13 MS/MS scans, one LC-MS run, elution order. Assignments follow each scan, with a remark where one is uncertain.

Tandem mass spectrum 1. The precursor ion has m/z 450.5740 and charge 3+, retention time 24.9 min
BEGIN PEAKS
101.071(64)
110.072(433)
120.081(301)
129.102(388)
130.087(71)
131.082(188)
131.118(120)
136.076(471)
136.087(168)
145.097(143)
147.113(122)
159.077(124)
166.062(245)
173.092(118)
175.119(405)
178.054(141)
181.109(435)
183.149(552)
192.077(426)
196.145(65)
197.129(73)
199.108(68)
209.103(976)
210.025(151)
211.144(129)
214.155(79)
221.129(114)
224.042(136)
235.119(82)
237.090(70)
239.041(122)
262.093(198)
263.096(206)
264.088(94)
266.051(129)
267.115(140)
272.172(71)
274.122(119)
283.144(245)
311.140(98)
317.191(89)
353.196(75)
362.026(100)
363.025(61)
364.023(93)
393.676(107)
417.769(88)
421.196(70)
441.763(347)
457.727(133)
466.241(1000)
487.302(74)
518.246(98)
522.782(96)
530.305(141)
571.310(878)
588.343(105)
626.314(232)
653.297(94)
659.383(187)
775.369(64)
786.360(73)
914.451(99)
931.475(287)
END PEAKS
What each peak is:
175.119  y1
272.172  y2
353.196  y5++
931.475  y7
466.241  y7++
522.782  y8++
571.310  y9++
209.103  b2
914.451  y7-NH3
457.727  y7-NH3++
181.109  a2
183.149  PI-CO internal
211.144  PI internal
235.119  HP internal
110.072  immonium H
136.076  immonium Y
Top hit: AHPIPENYRPR, probability 99%
Protein match: Geranylgeranyl diphosphate reductase, chloroplastic (GGR, D7FRX5); Observed mass: 1348.700 Da

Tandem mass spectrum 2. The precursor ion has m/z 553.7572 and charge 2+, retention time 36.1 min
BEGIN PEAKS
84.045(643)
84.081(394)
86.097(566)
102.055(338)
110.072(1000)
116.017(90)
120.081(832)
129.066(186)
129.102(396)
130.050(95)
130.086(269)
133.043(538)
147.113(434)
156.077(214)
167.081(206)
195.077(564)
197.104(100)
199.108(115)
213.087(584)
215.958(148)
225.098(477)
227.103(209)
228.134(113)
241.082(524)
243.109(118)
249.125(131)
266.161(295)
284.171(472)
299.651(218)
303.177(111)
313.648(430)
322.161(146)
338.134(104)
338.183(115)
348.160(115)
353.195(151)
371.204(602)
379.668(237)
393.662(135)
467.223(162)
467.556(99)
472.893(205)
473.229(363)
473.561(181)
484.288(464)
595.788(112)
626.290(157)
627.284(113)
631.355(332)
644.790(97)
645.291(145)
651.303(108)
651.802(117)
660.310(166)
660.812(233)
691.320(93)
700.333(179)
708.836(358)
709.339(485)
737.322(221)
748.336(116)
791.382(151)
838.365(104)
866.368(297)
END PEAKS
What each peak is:
303.177  y2
691.320  y5
748.336  y6
228.134  b2
84.045  immonium Q-NH3
86.097  immonium L/I
Top hit: LNMGC[Propionamide]VDQR, probability 35%; alternatively none of these, probability 65%
Observed mass: 1105.500 Da

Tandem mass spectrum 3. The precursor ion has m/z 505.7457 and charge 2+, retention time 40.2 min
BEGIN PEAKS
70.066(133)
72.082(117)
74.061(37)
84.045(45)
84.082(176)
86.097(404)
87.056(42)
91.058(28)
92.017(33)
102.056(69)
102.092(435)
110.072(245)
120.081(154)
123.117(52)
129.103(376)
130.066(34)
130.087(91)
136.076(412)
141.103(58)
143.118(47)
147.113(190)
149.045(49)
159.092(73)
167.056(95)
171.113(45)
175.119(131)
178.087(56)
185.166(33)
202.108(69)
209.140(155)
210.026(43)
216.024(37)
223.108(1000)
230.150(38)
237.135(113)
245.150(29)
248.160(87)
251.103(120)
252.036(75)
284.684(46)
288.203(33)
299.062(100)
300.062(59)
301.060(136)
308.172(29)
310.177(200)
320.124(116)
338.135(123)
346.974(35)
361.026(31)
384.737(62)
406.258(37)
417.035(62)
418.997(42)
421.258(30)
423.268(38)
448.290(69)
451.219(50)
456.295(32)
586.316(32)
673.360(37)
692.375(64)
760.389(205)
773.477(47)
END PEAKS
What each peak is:
147.113  y1
310.177  y2
673.360  y5
760.389  y6
251.103  b2
338.135  b3
129.103  y1-H2O
130.087  y1-NH3
320.124  b3-H2O
223.108  a2
451.219  SSYI internal
84.082  immonium K-NH3
86.097  immonium L/I
136.076  immonium Y
Top hit: SYSSYIYK, probability 99%
Protein match: Histone H2B (Esi_0037_0094, D7FWI8); Observed mass: 1009.477 Da

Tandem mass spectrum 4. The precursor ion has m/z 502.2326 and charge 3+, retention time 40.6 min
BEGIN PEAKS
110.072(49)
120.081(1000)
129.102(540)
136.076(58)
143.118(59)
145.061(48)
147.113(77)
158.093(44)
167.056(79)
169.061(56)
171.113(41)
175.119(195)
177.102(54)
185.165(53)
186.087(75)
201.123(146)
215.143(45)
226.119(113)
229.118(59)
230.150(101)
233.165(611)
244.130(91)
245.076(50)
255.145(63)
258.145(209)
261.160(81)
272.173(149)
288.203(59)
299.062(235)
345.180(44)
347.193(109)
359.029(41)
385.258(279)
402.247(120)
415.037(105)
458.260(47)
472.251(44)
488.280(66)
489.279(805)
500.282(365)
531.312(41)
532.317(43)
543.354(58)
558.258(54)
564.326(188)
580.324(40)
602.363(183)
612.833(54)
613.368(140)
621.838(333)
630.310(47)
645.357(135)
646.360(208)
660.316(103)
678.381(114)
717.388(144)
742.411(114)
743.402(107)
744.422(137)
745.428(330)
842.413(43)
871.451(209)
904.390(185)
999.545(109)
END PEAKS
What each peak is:
175.119  y1
580.324  y4
842.413  y6
558.258  y9++
660.316  y11++
186.087  b2
169.061  b2-NH3
158.093  a2
120.081  immonium F
136.076  immonium Y
Top hit: GQGFGSEFDYKNR, probability 60%; alternatively none of these, probability 40%
Observed mass: 1503.676 Da

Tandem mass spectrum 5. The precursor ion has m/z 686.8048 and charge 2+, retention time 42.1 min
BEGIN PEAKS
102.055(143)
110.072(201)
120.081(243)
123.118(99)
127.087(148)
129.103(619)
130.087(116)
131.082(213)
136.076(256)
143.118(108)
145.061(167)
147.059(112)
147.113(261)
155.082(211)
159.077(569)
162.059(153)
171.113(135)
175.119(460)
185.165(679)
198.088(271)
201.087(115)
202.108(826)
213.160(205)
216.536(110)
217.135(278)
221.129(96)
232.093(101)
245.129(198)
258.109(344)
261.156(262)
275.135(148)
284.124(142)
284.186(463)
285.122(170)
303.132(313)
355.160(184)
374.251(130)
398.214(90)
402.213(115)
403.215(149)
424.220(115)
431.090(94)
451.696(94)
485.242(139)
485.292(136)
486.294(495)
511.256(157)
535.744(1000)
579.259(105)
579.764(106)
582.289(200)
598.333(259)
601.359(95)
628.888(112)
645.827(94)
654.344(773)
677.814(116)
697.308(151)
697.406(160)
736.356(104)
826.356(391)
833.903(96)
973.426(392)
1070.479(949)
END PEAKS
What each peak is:
147.113  y1
261.156  y3
424.220  y4
511.256  y5
582.289  y6
826.356  y8
973.426  y9
1070.479  y10
535.744  y10++
579.259  y11++
159.077  b2
303.132  b4
129.103  y1-H2O
130.087  y1-NH3
198.088  b3-H2O
285.122  b4-H2O
131.082  a2
275.135  a4
232.093  SGS internal
102.055  immonium E
120.081  immonium F
136.076  immonium Y
579.764  y11++ isotope
Top hit: ASGSPFEDASYGGK, probability 99%
Protein match: Malic enzyme NAD-binding domain-containing protein (Esi_0061_0053, D8LQY2); Observed mass: 1371.595 Da

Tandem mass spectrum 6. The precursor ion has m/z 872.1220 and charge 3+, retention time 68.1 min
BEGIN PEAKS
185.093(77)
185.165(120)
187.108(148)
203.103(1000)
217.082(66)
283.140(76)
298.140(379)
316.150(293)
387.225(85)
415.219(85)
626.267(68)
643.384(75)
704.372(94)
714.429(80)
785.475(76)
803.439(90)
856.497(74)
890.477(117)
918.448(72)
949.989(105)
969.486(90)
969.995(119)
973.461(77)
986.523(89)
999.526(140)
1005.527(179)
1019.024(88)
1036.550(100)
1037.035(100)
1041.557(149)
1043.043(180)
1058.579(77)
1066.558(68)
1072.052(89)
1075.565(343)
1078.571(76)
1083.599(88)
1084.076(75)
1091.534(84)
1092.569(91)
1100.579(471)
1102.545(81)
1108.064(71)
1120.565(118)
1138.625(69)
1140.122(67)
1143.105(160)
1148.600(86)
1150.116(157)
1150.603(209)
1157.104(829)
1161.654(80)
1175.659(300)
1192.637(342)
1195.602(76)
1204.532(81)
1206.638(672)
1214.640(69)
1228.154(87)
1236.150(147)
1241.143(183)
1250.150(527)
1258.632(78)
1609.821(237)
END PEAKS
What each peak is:
203.103  y2
1005.527  y9
1120.565  y10
1036.550  y18++
1072.052  y19++
1100.579  y20++
1150.116  y21++
1214.640  y22++
187.108  b2
316.150  b3
415.219  b4
1609.821  b15
969.486  b18++
1019.024  b19++
1075.565  b20++
1157.104  b21++
1206.638  b22++
1250.150  b23++
185.093  y2-H2O
1102.545  y10-H2O
298.140  b3-H2O
1066.558  b20-H2O++
1148.600  b21-NH3++
1241.143  b23-H2O++
387.225  a4
217.082  SE internal
969.995  b18++ isotope
Top hit: VSEVGATNRPIQELN[Deamidated]GRDVLYVSP, probability 98%
Protein match: Carbonic anhydrase (Esi_0000_0144, D8LB10); Observed mass: 2613.344 Da

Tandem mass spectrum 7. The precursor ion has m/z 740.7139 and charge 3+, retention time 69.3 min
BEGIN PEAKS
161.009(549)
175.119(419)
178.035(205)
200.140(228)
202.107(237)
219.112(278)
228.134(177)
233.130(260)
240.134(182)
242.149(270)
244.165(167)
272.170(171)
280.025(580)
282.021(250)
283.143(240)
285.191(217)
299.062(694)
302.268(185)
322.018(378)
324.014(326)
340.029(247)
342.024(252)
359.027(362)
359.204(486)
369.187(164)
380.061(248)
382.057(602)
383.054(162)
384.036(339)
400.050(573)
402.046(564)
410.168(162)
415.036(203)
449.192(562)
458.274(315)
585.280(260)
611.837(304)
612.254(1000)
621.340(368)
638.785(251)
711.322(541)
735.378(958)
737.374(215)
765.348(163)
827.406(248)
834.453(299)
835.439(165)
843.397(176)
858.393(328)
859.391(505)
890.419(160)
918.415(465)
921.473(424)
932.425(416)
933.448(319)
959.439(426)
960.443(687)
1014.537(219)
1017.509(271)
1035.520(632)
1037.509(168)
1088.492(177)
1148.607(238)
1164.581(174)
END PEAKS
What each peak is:
175.119  y1
272.170  y2
359.204  y3
458.274  y4
621.340  y5
735.378  y6
834.453  y7
921.473  y8
1035.520  y9
1148.607  y10
1017.509  y9-H2O
240.134  b3-H2O
228.134  GVA internal
Top hit: GSLNSVGGVATEINSVNYVSPR, probability 90%
Protein match: Photosystem II CP43 reaction center protein (psbC, D1J6Z5); Observed mass: 2219.120 Da

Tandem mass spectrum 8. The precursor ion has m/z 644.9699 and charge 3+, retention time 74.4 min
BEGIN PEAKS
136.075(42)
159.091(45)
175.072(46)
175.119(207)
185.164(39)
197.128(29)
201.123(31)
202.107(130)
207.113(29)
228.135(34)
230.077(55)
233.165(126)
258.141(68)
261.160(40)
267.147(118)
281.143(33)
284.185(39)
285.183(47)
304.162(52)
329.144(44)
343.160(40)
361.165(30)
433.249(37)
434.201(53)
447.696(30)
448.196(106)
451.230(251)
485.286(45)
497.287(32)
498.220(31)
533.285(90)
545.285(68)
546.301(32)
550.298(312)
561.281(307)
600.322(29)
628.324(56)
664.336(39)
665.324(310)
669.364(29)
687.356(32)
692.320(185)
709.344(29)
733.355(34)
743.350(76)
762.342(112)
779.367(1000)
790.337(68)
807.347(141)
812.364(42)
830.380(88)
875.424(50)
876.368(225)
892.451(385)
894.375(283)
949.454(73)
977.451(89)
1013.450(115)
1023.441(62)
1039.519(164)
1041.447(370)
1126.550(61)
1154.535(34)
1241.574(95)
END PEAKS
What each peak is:
175.119  y1
304.162  y2
451.230  y3
550.298  y4
665.324  y5
779.367  y6
892.451  y7
1039.519  y8
1126.550  y9
1241.574  y10
743.350  y12++
361.165  b3
448.196  b4
561.281  b5
281.143  b5++
692.320  b6
807.347  b7
894.375  b8
447.696  b8++
1041.447  b9
1154.535  b10
434.201  y3-NH3
762.342  y6-NH3
875.424  y7-NH3
628.324  b6-CH4SO
830.380  b8-CH4SO
876.368  b8-H2O
977.451  b9-CH4SO
1023.441  b9-H2O
533.285  a5
1013.450  a9
201.123  SI internal
228.135  IN internal
230.077  ND internal
233.165  FI-CO internal
261.160  FI internal
329.144  NDV internal
343.160  IND internal
Top hit: RGM[Oxidation]SIMN[Deamidated]SFINDVFER, probability 99%
Protein match: Histone H2B (Esi_0037_0094, D7FWI8); Observed mass: 1931.888 Da

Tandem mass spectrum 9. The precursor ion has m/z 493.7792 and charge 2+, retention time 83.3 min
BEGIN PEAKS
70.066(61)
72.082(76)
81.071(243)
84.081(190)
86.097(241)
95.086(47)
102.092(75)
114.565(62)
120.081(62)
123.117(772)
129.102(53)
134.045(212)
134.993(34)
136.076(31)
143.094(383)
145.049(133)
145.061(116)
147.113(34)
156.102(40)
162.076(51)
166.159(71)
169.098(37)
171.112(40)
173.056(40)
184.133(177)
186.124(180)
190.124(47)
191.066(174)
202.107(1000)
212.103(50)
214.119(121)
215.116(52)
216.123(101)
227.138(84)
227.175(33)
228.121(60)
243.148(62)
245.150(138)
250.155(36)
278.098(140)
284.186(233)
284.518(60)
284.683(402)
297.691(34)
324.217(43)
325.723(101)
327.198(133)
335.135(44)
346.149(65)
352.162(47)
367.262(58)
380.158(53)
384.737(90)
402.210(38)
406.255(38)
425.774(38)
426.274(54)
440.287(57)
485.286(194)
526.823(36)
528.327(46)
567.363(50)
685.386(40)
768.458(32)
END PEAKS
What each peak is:
134.045  y1
191.066  y2
278.098  y3
214.119  b2
440.287  b4
173.056  y2-H2O
186.124  a2
72.082  immonium V
86.097  immonium L/I
Top hit: NVLLVGLSGD, probability 85%; alternatively none of these, probability 15%
Protein match: ATP synthase gamma chain, chloroplastic (ATP, D8LBF0); Observed mass: 985.544 Da

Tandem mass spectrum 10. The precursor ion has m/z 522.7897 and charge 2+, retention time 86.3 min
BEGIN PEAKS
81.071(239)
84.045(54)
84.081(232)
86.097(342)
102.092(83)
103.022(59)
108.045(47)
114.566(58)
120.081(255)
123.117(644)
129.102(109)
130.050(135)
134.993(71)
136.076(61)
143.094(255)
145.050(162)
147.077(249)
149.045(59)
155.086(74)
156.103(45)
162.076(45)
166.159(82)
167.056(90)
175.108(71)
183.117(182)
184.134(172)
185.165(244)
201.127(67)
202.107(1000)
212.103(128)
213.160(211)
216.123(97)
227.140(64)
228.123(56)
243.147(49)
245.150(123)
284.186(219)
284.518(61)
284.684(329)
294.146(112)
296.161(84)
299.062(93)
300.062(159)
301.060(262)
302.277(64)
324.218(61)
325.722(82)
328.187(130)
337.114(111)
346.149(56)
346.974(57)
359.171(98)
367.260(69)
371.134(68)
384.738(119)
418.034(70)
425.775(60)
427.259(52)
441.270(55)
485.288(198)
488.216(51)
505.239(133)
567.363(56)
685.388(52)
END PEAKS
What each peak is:
147.077  y1
294.146  y2
505.239  y4
213.160  b2
427.259  b4
130.050  y1-NH3
488.216  y4-NH3
185.165  a2
328.187  LVD internal
359.171  PNF internal
441.270  LVDL internal
84.045  immonium Q-NH3
86.097  immonium L/I
120.081  immonium F
Top hit: VLVDLPNFQ, probability 80%; alternatively none of these, probability 20%
Observed mass: 1043.565 Da

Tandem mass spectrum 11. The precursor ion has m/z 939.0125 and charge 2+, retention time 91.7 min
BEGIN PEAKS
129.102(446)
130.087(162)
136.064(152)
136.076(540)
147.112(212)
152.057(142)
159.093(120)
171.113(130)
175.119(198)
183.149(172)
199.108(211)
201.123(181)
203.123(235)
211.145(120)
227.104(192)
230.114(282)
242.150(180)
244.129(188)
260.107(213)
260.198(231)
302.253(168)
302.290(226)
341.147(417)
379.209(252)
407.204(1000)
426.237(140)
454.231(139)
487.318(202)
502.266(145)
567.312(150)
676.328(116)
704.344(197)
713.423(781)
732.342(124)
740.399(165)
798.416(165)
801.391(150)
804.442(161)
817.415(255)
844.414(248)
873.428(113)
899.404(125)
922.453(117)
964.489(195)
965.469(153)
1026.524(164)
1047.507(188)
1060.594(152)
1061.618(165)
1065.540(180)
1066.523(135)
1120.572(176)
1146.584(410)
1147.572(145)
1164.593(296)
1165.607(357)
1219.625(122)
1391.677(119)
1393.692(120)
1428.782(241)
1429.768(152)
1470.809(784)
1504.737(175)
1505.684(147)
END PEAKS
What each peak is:
147.112  y1
260.198  y2
487.318  y4
713.423  y6
1060.594  y9
1470.809  y13
804.442  y14++
199.108  b2
407.204  b4
704.344  b7
817.415  b8
964.489  b9
1065.540  b10
1164.593  b11
1504.737  b14
129.102  y1-H2O
130.087  y1-NH3
1047.507  b10-H2O
1146.584  b11-H2O
171.113  a2
242.150  a3
379.209  a4
201.123  TV internal
227.104  PE internal
341.147  PEN internal
454.231  PENI internal
567.312  PENIL internal
Top hit: [Formyl]-GIAHPEAIFTVPENILK, probability 60%; alternatively none of these, probability 40%
Observed mass: 1876.010 Da

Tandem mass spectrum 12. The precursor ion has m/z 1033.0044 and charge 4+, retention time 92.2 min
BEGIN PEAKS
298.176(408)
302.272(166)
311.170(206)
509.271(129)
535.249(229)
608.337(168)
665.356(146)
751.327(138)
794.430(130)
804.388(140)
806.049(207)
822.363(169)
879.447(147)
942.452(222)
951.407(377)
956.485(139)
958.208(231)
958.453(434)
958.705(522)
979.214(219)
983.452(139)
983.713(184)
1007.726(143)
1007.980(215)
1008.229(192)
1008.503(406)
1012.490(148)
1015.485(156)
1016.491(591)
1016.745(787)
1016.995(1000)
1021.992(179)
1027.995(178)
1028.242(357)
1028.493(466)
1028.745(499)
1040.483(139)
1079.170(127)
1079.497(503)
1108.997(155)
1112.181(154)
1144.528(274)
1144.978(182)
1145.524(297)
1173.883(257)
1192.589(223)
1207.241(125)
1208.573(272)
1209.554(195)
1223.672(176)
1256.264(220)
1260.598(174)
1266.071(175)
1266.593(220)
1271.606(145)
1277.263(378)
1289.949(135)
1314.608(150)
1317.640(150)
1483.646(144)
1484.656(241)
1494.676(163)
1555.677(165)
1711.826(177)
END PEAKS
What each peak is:
535.249  y5
751.327  y7
822.363  y8
951.407  y9
1079.497  y10
1192.589  y11
1494.676  y14
804.388  y15++
1108.997  y20++
1144.528  y21++
1208.573  y22++
806.049  y22+++
1266.071  y23++
1040.483  y28+++
1173.883  y32+++
1277.263  y35+++
958.208  y35++++
1007.726  y37++++
298.176  b3
509.271  b5
608.337  b6
794.430  b8
1711.826  b16
1260.598  b23++
1317.640  y13-NH3
1016.491  prec-CH4SO++++
1027.995  prec-H2O++++
1028.242  prec-NH3++++
311.170  PNV internal
958.453  y35++++ isotope
958.705  y35++++ 2nd isotope
1007.980  y37++++ isotope
1008.229  y37++++ 2nd isotope
1016.745  prec-CH4SO++++ isotope
1016.995  prec-CH4SO++++ 2nd isotope
1028.493  prec-NH3++++ isotope
1028.745  prec-NH3++++ 2nd isotope
Top hit: VPTPNVSVVDLTC[Carbamidomethyl]TLDKATSYEEIC[Carbamidomethyl]AAIKEASESGPM[Oxidation]K as its M+2 isotope, probability 90%
Protein match: Glyceraldehyde-3-phosphate dehydrogenase (GAP, D7FSU9); Observed mass: 4127.988 Da (M+2 peak)

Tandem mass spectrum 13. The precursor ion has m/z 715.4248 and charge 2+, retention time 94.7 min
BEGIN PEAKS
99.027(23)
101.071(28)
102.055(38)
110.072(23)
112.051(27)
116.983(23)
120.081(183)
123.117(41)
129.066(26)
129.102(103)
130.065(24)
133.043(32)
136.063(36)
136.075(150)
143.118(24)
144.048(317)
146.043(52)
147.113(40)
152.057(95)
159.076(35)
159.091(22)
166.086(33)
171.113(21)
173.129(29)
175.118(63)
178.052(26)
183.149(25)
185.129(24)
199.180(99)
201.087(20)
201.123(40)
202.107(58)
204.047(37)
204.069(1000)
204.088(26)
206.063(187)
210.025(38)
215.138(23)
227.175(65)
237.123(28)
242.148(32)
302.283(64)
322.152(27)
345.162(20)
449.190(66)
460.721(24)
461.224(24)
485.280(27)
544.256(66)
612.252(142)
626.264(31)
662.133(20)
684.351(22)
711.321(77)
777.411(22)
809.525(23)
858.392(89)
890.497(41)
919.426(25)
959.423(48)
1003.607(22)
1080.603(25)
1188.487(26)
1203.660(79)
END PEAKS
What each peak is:
166.086  y1
237.123  y2
777.411  y7
890.497  y8
1003.607  y9
1203.660  y11
227.175  b2
809.525  b7
199.180  a2
102.055  immonium E
120.081  immonium F
Top hit: ILAELLRPLSSAF, probability 75%; alternatively none of these, probability 25%
Observed mass: 1428.835 Da

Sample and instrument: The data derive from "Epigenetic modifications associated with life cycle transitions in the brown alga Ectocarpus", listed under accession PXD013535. Taxonomy: Ectocarpus siliculosus. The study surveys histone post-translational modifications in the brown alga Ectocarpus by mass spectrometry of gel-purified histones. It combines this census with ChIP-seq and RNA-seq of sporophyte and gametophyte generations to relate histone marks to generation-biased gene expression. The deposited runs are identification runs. The protein sample was treated with trypsin for digestion. Mass spectrometer Q Exactive HF-X, fragmentation HCD.